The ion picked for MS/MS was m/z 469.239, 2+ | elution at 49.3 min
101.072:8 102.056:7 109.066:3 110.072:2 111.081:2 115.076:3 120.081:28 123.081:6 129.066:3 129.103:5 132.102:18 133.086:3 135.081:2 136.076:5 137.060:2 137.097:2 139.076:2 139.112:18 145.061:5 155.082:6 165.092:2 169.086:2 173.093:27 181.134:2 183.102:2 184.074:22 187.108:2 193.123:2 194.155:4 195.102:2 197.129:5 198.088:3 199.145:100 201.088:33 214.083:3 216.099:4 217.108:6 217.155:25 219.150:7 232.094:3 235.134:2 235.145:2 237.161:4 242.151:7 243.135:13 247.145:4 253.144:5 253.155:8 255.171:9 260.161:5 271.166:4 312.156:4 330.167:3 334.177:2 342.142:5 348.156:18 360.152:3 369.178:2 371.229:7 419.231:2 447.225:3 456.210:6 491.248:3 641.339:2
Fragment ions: y1 at 132.102, y2 at 260.161, y5 at 491.248, b2 at 201.088, b3 at 348.156, b4 at 447.225, y2-H2O at 242.151, y2-NH3 at 243.135, y3-NH3 at 330.167, a2 at 173.093, a4 at 419.231, internal SGS-H2O at 214.083, internal SGS at 232.094, internal FVS at 334.177, internal SGSQ at 360.152, immonium Q at 101.072, immonium E at 102.056, immonium F at 120.081
Peptide call: AEFVSGSQL
Reliability: high
Lower-ranked matches: none in contention
Modifications: none
Elemental formula: C41H64N10O15
Calculated mass: 936.4553 Da
Bond coverage: 5 of 8
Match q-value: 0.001
Source protein: ATP synthase peripheral stalk subunit d, mitochondrial (Atp5pd, Q9DCX2)
Location: 102-110
Order not fixed by the main ion series: A1-E2, S5-S7

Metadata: Biological source: Mus musculus. Digestion protocol: none (no protease). MS/MS fragmentation: HCD.